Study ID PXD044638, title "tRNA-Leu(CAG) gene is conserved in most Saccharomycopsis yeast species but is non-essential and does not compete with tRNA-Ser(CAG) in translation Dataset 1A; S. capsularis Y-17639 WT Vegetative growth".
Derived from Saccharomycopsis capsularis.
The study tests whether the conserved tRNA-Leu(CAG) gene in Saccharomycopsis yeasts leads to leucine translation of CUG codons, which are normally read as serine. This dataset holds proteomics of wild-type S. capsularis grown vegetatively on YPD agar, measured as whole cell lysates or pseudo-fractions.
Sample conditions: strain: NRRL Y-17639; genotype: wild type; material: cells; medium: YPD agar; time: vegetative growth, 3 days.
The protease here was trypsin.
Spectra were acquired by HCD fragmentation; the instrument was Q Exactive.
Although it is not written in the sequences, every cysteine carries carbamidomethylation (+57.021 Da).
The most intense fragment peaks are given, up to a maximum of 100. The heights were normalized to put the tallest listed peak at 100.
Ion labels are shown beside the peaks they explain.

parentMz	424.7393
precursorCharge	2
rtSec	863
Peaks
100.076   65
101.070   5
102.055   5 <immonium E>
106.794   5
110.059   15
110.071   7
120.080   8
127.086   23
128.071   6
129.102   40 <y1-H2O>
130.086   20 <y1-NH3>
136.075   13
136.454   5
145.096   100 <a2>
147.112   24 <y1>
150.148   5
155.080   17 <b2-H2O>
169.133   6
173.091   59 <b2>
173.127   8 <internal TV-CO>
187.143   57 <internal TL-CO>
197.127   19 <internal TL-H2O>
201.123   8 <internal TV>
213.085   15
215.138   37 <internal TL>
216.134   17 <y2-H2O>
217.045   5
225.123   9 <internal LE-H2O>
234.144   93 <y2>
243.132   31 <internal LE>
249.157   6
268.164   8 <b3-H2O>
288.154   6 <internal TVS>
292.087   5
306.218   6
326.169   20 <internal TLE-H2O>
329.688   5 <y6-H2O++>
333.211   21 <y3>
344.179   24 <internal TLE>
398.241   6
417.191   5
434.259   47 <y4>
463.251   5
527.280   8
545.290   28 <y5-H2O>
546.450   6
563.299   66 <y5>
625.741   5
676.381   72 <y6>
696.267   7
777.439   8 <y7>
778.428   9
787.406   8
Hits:
- ATLETVSK [very strong]
Formula: C36H65N9O14
Matched intensity: 77%
Bonds covered: 7 of 7
Order not shown by the fragments: none